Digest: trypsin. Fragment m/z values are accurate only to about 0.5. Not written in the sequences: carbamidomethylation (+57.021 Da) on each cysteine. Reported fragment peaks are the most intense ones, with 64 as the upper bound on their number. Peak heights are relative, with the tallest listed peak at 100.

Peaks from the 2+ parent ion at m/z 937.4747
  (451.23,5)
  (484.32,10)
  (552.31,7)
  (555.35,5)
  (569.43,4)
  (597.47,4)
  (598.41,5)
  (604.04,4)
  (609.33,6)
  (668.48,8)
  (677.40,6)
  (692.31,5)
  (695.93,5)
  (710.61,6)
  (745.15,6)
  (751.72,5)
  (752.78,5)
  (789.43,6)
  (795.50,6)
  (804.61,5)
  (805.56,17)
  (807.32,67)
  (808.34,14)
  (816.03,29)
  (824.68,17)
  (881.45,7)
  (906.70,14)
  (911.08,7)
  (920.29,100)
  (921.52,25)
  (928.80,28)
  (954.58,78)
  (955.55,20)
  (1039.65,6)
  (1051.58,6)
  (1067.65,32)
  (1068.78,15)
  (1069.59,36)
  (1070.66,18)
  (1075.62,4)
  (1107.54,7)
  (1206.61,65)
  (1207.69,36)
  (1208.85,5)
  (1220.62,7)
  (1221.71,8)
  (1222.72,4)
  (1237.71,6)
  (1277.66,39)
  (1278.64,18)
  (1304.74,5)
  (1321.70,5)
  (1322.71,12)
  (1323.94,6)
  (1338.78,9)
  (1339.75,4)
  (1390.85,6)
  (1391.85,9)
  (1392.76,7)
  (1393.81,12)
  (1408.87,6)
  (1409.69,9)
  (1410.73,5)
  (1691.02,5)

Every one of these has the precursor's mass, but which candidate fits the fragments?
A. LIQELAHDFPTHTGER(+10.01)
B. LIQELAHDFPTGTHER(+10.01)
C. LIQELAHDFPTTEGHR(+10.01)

B, namely LIQELAHDFPTGTHER(+10.01). For the b and y ions, the match counts are 18 for A, 20 for B and 17 for C.

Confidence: secure
Fragment annotation: y(3) = 451.23, b(4) = 484.32, y(4) = 552.31, a(5) = 569.43, b(5) = 597.47, y(10)^2 = 604.04, y(5) = 609.33, b(6) = 668.48, y(6)-H2O = 692.31, y(12)^2 = 695.93, y(7)-H2O = 789.43, b(7) = 805.56, y(7) = 807.32, y(7) iso1 = 808.34, y(14)^2 = 824.68, prec-H2O^2 = 928.80, y(8) = 954.58, y(8) iso1 = 955.55, a(9) = 1039.65, y(9)-H2O = 1051.58, b(9) = 1067.65, b(9) iso1 = 1068.78, y(9) = 1069.59, y(9) iso1 = 1070.66, y(10) = 1206.61, y(10) iso1 = 1207.69, a(11) = 1237.71, y(11) = 1277.66, y(11) iso1 = 1278.64, b(12)-H2O = 1304.74, b(12) = 1322.71, y(12) = 1390.85